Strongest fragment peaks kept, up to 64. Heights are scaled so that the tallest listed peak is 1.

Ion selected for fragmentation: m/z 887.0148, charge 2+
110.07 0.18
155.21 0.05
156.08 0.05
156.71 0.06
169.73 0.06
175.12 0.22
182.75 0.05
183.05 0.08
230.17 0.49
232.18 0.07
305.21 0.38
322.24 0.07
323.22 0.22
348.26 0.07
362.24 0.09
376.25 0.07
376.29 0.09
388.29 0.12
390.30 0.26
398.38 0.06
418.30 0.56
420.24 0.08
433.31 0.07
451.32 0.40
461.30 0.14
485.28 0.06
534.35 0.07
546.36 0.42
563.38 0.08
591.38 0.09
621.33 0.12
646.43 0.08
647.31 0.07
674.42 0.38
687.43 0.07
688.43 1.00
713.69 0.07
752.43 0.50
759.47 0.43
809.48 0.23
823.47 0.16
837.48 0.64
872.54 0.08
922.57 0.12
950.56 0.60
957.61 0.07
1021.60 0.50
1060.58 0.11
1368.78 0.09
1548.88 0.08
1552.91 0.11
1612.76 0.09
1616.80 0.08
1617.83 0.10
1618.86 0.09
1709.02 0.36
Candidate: (tmtpro)-LQQYIAPGM(ox)K(tmtpro) - very strong, 99%
Modified residues: a TMTpro tag on the N-terminus, oxidation on M9 and a TMTpro tag on K10; Calculated mass: 1772.0152 Da; Explained intensity: 63%; Source protein: Ephrin type-B receptor 3 (Ephb3, P54754); Species: Mus musculus; Neutral mass: 1772.015 Da; Stretches of unproven order: P7-M9
What each peak is:
y1	451.32
y4	752.43
y5	823.47
b1	418.30
b2	546.36
b3	674.42
b4	837.48
b5	950.56
b6	1021.60
y1-H2O	433.31
y2-CH4SO	534.35
y3-CH4SO	591.38
y4-CH4SO	688.43
y5-CH4SO	759.47
a1	390.30
a3	646.43
a4	809.48
a5	922.57
intact tag	305.21

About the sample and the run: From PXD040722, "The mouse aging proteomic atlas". Organism(s): Mus musculus. Conditions of this sample: strain: C57BL/6J; genotype: wild type; mixed in run: ages 6, 15, 24 and 30 months. Protein digestion was performed with trypsin. Instrument = Orbitrap Fusion Lumos.